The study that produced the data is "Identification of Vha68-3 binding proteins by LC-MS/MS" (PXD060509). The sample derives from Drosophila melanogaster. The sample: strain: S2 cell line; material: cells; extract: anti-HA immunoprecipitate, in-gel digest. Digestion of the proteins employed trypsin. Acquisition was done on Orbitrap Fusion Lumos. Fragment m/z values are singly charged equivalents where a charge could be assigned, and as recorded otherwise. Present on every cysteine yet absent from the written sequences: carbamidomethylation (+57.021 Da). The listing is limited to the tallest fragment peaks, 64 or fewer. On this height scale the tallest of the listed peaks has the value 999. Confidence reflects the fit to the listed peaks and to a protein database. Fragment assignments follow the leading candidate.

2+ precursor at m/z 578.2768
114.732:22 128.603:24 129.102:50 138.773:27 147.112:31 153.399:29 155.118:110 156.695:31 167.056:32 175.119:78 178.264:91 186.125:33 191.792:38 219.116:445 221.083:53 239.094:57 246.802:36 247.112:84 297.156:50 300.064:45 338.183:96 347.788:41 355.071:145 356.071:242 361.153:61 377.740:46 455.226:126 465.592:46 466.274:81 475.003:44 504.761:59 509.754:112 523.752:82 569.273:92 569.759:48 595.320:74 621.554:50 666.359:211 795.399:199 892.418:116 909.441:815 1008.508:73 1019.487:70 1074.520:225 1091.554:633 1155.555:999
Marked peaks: 175.119 y1 | 338.183 y2 | 466.274 y3 | 595.320 y4 | 666.359 y5 | 795.399 y6 | 909.441 y7 | 455.226 y7^2 | 1008.508 y8 | 504.761 y8^2 | 247.112 b2 | 361.153 b3 | 892.418 y7-17 | 297.156 b3-64 | 219.116 a2 | 569.273 parent-18^2 | 569.759 parent-17^2
Candidate: M(ox)VNEAEKYR
Match confidence: confident
Close rivals: nothing close
Calculated monoisotopic mass: 1154.5390 Da
Precursor mass error: +0.0 ppm
Bonds covered: 8 of 8
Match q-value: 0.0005
Source protein: Heat shock 70 kDa protein cognate 4 (Hsc70-4, P11147)
Taxon: Drosophila melanogaster
Measured neutral mass: 1154.539 Da